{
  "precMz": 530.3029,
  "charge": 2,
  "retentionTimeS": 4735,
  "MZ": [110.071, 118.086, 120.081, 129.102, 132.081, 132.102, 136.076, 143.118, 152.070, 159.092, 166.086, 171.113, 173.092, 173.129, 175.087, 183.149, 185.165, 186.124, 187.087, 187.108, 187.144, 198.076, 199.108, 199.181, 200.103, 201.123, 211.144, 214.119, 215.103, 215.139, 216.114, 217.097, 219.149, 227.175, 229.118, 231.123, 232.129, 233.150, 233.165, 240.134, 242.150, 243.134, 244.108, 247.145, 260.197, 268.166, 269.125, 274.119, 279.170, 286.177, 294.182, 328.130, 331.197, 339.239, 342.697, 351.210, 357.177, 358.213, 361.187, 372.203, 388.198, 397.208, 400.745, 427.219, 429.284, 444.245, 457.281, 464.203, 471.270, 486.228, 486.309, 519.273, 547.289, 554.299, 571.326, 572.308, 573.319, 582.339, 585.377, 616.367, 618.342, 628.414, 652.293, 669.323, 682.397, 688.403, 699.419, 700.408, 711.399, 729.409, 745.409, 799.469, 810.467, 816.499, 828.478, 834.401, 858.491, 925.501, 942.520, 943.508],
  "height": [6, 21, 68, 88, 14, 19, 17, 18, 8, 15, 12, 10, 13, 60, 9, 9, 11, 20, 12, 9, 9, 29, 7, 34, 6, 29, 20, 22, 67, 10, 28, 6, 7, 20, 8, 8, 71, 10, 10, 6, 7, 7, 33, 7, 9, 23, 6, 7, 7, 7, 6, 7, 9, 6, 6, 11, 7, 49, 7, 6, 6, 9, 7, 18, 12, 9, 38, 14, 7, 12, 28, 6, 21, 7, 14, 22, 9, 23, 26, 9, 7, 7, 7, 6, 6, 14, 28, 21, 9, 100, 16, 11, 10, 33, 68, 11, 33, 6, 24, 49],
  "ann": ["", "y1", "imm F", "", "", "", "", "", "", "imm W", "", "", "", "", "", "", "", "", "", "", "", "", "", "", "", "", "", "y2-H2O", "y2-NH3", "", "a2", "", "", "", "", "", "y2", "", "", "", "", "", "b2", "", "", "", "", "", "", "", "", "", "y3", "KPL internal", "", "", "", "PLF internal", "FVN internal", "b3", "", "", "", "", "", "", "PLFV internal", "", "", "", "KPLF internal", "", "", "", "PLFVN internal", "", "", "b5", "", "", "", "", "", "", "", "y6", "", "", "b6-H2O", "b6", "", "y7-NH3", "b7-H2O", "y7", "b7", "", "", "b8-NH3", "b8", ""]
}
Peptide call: GWKPLFVNV (confidence 99%)
Formula: C53H78N12O11 | Theoretical neutral mass: 1058.5913 Da | Precursor mass error: -0.1 ppm | Cleavages seen: 6 of 8 | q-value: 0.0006 | Organism: Homo sapiens | Measured neutral mass: 1058.591 Da | Order taken from the database: G1-W2, P4-L5

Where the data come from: The sample material stems from Homo sapiens. Experimental condition: extract: HLA-I bound peptides (immunoprecipitation). Protease treatment was omitted before the peptides were measured. MS2 spectra: HCD, acquired on Orbitrap Fusion Lumos.